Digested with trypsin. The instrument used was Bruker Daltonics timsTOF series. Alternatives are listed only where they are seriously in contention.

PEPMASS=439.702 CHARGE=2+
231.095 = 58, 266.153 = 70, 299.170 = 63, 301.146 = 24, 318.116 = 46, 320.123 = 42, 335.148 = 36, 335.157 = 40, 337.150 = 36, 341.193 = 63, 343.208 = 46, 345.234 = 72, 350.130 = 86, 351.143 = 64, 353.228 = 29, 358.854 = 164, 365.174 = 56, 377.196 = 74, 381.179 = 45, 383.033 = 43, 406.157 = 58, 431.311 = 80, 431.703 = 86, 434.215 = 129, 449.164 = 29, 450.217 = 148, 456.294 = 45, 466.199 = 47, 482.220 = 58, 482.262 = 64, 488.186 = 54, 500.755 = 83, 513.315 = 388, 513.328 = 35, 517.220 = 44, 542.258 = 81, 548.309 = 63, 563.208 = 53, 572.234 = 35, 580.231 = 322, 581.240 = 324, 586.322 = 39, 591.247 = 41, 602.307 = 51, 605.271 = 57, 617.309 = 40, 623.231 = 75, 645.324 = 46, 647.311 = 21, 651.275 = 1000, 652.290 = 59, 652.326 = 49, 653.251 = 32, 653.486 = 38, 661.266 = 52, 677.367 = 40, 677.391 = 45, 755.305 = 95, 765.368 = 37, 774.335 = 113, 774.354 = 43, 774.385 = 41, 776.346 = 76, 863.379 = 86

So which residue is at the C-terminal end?
Arginine (R)

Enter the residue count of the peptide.
7 residues.

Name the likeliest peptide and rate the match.
NIANMC[Carbamidomethyl]R - strong

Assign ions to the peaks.
335.148 = y2 +C[Carbamidomethyl]R; 580.231 = y4 +NM; 651.275 = y5 +A; 299.170 = b3 +NIA; 449.164 = y3-NH3; 563.208 = y4-NH3

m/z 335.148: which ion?
Ion y2 is the peak at m/z 335.148: the last 2 residues (CR), charge 1+.

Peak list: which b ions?
b3.